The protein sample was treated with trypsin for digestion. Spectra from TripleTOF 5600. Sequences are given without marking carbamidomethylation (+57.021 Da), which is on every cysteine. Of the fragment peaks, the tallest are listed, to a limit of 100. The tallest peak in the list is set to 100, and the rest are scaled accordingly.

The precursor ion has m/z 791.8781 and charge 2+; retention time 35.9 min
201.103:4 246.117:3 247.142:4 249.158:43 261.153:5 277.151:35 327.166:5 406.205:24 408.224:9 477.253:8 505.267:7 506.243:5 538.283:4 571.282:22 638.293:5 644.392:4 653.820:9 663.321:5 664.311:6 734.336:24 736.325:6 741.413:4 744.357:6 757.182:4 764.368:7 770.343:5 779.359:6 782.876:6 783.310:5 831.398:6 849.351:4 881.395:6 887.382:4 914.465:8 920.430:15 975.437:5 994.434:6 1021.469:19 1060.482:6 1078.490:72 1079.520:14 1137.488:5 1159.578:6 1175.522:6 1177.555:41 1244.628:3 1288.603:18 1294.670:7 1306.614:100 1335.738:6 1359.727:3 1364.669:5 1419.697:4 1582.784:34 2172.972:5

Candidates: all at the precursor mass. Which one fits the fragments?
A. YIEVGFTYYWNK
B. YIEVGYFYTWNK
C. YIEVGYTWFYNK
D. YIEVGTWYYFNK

D = YIEVGTWYYFNK. Matching the b and y ions to the spectrum gives 10 for A, 10 for B, 12 for C and 16 for D.

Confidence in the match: 99%
Assigned peaks:
249.158 a2
261.153 y2
277.151 b2
406.205 b3
408.224 y3
505.267 b4
571.282 y4
653.820 y10++
663.321 b6
734.336 y5
782.876 precursor-H2O++
831.398 b7-H2O
920.430 y6
994.434 b8-H2O
1021.469 y7
1060.482 y8-H2O
1078.490 y8
1159.578 y9-H2O
1175.522 b9
1177.555 y9
1288.603 y10-H2O
1306.614 y10
1419.697 y11